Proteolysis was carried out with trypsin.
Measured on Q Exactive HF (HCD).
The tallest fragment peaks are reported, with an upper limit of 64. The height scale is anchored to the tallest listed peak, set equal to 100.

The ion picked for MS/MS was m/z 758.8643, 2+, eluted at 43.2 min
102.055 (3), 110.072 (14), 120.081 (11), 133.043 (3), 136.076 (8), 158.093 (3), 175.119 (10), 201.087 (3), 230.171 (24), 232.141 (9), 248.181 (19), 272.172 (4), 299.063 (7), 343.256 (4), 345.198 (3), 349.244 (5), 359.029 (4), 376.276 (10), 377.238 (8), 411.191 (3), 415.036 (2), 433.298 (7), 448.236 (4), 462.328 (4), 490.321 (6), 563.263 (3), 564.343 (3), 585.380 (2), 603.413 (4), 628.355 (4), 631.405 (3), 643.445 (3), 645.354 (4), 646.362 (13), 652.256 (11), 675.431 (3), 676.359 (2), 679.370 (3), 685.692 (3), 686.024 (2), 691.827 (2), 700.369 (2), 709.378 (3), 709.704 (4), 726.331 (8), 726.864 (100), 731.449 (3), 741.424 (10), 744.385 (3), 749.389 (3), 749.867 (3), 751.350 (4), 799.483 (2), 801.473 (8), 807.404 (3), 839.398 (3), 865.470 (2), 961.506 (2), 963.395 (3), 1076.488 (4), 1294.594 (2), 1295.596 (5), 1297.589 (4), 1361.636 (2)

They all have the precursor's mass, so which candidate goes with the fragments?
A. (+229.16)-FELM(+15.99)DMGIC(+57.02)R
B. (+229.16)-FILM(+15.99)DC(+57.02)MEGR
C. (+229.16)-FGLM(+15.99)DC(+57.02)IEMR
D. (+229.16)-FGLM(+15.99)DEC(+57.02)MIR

Answer: B

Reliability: 99%
Peak labels: 726.86 -> precursor-CH4SO++, 230.17 -> whole tag, 652.26 -> y5+, 120.08 -> imm F, 175.12 -> y1+, 232.14 -> y2+, 377.24 -> b1+, 801.47 -> b5-CH4SO+, 490.32 -> b2+, 349.24 -> a1+, 603.41 -> b3+, 462.33 -> a2+, 1076.49 -> y9-CH4SO+, 102.06 -> imm E, 133.04 -> imm C(cam), 158.09 -> y1-NH3+, 865.47 -> b5+, 961.51 -> b6-CH4SO+